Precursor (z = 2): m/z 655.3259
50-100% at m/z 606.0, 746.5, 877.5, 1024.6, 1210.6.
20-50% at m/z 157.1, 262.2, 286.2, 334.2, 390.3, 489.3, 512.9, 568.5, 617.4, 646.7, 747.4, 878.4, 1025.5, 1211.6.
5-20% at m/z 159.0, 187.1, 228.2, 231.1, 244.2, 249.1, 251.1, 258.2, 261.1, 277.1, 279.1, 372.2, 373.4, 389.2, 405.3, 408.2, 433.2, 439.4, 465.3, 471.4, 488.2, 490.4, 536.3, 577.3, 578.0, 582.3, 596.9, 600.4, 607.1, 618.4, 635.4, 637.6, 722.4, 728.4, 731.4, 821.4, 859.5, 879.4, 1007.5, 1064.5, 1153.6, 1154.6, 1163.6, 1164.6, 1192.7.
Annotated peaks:
157.1  b2
244.2  y2-H2O
258.2  a3
262.2  y2
286.2  b3
372.2  y3-H2O
390.3  y3
405.3  a4
433.2  b4
439.4  y7++
471.4  y4-H2O
489.3  y4
490.4  y4 M+1
512.9  y8++
536.3  a5
577.3  y9++
582.3  b10++
596.9  y10-H2O++
600.4  y5-NH3
606.0  y10++
617.4  y5
618.4  y5 M+1
646.7  precursor-H2O++
728.4  y6-H2O
746.5  y6
747.4  y6 M+1
821.4  b7
859.5  y7-H2O
877.5  y7
878.4  y7 M+1
1007.5  y8-NH3
1024.6  y8
1025.5  y8 M+1
1153.6  y9
1154.6  y9 M+1
1163.6  b10
1192.7  y10-H2O
1210.6  y10
1211.6  y10 M+1
First choice: VGEFMEQVKDK [firm]
Modifications: none | Formula: C57H92N14O19S | Theoretical neutral mass: 1308.6384 Da | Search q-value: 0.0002

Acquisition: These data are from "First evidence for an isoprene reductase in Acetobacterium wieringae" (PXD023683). An anaerobic enrichment culture dominated by Acetobacterium wieringae (with a minor Comamonas sp.) was grown on H2/bicarbonate with or without isoprene to find proteins involved in isoprene reduction to methylbutene. Label-free comparative metaproteomics of replicate cultures from both conditions was combined with metagenome-assembled genomes. Pooled cell aggregates bead-beaten, 30 kDa filter washed, FASP with DTT/iodoacetamide and trypsin; nanoLC C18 30 min gradient, Orbitrap Fusion Lumos positive ESI data-dependent acquisition, label-free. Recorded for this sample: organism: enrichment culture (Acetobacterium wieringae and Comamonas sp.); material: cells; medium: H2/bicarbonate minimal medium; treatment: no isoprene; time: 10 days. The digesting enzyme was trypsin. The peptide ions were fragmented by HCD; the mass spectrometer was Orbitrap Fusion Lumos. Fragment m/z values are accurate only to about 0.5.